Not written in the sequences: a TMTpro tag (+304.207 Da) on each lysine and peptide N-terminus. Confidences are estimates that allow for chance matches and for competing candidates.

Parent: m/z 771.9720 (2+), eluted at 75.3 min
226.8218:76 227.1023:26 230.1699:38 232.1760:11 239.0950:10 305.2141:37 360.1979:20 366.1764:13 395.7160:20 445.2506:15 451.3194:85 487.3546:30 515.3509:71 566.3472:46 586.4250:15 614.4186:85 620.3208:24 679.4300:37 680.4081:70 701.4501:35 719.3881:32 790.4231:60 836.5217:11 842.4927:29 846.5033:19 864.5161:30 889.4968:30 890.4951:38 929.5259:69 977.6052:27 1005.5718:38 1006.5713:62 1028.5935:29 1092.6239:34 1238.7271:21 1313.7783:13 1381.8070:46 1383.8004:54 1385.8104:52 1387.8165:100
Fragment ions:
  305.2141 intact tag
  451.3194 y1
  487.3546 a2
  515.3509 b2
  566.3472 y2
  586.4250 a3
  614.4186 b3
  679.4300 y3
  701.4501 b4
  836.5217 a5
  842.4927 y4
  846.5033 b5-H2O
  864.5161 b5
  929.5259 y5
  977.6052 b6
  1028.5935 y6
  1092.6239 b7
Peptide call: PLVSYIDK
Conf.: confident
Not ruled out: none close
Formula: C60[13C]14H121N11[15N]4O19 | Precursor error: -1.3 ppm

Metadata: Digestion of the proteins employed trypsin. What were the spectra measured on? Orbitrap Fusion Lumos.